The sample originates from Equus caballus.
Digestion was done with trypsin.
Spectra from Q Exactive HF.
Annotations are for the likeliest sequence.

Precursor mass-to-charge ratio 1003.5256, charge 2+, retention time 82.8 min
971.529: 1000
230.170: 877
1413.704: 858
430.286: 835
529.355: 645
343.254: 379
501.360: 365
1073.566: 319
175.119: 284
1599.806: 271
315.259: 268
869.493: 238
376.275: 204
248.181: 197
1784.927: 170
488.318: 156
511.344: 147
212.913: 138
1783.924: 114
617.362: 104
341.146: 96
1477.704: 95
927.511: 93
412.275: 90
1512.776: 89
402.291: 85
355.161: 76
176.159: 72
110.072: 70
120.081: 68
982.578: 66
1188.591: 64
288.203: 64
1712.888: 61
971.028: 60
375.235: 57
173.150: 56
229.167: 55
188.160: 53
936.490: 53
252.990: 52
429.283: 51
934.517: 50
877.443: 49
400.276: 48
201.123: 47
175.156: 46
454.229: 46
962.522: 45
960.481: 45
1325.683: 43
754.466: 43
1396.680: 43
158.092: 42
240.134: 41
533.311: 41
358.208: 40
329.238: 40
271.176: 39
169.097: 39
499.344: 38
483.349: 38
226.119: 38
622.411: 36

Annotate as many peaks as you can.
y1-NH3 158.092, y1 175.119, internal-LS 201.123, internal-PQ 226.119, cleaved tag 230.170, y2-NH3 271.176, y2 288.203, a1 315.259, internal-PQD 341.146, b1 343.254, y3-NH3 358.208, y3 375.235, a2 402.291, b2-H2O 412.275, b2 430.286, internal-PQDL 454.229, y4 488.318, a3 501.360, b3-H2O 511.344, b3 529.355, y5 617.362, b5 754.466, b6 869.493, y7 877.443, y8-CH4SO 960.481, parent-CH4SO++ 971.529, b7 982.578, y9-CH4SO 1073.566, y10-CH4SO 1188.591, b10-CH4SO 1325.683, y12-CH4SO 1413.704, y12 1477.704, y13-CH4SO 1512.776, y14-CH4SO 1599.806

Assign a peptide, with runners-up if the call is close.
{"(+229.16)-LSVPQDLM(+15.99)MEELSLR": "90%", "(+229.16)-LSVPQDLMM(+15.99)EELSLR": "5%"}

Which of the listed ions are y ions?
y1, y2, y3, y4, y5, y7 and y12.

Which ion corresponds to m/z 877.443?
The ion observed at m/z 877.443 is y7. It represents the last 7 residues (MEELSLR), charge 1+.